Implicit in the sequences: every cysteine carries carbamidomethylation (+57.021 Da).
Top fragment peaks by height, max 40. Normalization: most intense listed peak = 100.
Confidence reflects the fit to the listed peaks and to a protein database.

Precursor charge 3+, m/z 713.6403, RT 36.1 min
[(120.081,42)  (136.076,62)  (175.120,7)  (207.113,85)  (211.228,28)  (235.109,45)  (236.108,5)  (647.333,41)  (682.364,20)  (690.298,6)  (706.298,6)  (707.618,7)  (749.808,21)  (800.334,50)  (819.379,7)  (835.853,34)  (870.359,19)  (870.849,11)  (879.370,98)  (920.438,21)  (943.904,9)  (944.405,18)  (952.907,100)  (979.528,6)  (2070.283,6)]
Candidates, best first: no confident match

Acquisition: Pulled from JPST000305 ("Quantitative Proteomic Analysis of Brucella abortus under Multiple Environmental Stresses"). The sample material stems from Brucella abortus. Conditions of this sample: strain: 104-M; material: cells. Enzyme used for proteolysis: trypsin. The mass spectrometer was Q Exactive.